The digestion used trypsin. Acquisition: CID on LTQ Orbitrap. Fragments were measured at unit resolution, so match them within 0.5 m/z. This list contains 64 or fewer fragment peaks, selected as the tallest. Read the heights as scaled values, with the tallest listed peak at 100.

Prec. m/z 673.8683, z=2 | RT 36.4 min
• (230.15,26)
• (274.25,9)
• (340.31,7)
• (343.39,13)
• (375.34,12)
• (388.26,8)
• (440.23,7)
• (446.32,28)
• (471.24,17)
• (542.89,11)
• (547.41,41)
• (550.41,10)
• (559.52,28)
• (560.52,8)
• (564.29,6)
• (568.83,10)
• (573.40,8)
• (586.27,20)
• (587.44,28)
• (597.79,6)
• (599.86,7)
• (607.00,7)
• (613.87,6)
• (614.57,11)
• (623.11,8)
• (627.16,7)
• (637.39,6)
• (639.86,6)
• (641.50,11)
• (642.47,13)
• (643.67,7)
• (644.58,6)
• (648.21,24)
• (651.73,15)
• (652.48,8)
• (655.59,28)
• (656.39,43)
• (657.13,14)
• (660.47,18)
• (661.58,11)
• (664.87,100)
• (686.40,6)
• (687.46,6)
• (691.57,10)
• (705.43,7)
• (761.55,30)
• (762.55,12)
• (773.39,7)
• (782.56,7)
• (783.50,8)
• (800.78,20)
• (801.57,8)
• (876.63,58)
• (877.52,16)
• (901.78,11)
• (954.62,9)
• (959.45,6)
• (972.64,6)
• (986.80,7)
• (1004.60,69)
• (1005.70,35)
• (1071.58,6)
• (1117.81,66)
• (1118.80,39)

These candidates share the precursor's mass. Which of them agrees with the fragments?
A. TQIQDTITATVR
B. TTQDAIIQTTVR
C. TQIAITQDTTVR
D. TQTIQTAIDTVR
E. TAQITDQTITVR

Answer: A

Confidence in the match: firm
Fragment matches:
230.15 → b2
274.25 → y2
343.39 → b3
375.34 → y3
446.32 → y4
471.24 → b4
547.41 → y5
550.41 → y10-H2O²⁺
559.52 → y10²⁺
586.27 → b5
614.57 → y11-H2O²⁺
642.47 → y6-H2O
660.47 → y6
664.87 → p-H2O²⁺
687.46 → b6
761.55 → y7
762.55 → y7+i
782.56 → b7-H2O
783.50 → b7-NH3
876.63 → y8
877.52 → y8+i
954.62 → b9-H2O
972.64 → b9
1004.60 → y9
1005.70 → y9+i
1117.81 → y10
1118.80 → y10+i